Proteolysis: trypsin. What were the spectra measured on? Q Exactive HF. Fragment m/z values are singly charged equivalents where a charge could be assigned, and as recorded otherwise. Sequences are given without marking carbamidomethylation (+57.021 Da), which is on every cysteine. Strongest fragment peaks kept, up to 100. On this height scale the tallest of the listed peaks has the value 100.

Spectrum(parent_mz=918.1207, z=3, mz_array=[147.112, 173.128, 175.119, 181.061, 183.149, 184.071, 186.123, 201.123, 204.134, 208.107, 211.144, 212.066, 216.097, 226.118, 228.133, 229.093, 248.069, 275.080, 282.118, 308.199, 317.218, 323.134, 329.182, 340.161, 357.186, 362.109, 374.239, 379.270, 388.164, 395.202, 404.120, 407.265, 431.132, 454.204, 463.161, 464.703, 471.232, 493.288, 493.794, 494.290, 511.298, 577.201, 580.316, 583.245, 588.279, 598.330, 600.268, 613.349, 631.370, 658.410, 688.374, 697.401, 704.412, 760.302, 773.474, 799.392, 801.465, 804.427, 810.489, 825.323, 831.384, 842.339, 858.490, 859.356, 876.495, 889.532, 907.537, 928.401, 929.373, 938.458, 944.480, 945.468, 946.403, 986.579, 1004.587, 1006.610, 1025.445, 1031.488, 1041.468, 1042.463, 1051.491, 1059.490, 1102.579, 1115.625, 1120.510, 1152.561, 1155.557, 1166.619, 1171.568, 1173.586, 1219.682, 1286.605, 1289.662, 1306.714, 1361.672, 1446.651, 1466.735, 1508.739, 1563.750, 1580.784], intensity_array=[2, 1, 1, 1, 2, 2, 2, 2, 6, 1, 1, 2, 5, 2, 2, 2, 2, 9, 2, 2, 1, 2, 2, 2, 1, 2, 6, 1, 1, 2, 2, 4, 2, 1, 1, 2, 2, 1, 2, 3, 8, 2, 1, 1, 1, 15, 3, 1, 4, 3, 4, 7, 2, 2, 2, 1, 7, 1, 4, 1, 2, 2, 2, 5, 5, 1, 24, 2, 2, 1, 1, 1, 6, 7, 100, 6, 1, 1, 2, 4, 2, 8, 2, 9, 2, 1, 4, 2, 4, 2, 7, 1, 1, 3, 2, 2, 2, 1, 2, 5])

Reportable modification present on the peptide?
None.

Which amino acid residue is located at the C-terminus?
The residue is lysine (K).

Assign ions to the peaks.
1004.59 [y10], 907.54 [y9], 598.33 [y6], 275.08 [internal NC], 1115.63 [y11-NH3], 511.30 [y5], 1059.49 [b9], 986.58 [y10-H2O], 697.40 [y7], 1219.68 [y12], 204.13 [y2], 374.24 [y4], 946.40 [b8], 216.10 [internal SQ], 1580.78 [y15], 1155.56 [b10-NH3], 407.27 [internal PPLV], 1042.46 [b9-NH3], 810.49 [y8], 494.29 [y10-NH3^2+], 1306.71 [y13], 600.27 [b5], 760.30 [b6], 1041.47 [b9-H2O], 1466.74 [y14], 308.20 [internal PPL], 1446.65 [b12], 395.20 [internal SHGI], 201.12 [internal SL], 228.13 [internal IN], 229.09 [b2], 928.40 [b8-H2O], 340.16 [b3-NH3], 248.07 [internal CS], 183.15 [internal PL-CO], 147.11 [y1], 842.34 [b7-NH3], 471.23 [b4], 1563.75 [y15-NH3], 362.11 [internal NCS], 464.70 [b8-H2O^2+], 493.79 [y10-H2O^2+], 929.37 [b8-NH3], 404.12 [internal NEC], 212.07 [b2-NH3], 282.12 [internal SHG], 226.12 [internal QP], 186.12 [y2-H2O], 173.13 [internal SL-CO], 889.53 [y9-H2O], 317.22 [y3], 211.14 [internal PL], 1286.61 [b11], 357.19 [b3], 388.16 [internal INC], 454.20 [b4-NH3], 580.32 [y6-H2O], 1031.49 [a9], 583.25 [b5-NH3], 463.16 [internal CSSQ], 799.39 [y22^3+]

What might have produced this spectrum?
NNKNECVSLINCSSQPPLVSHGIGK
Probability correct: 99%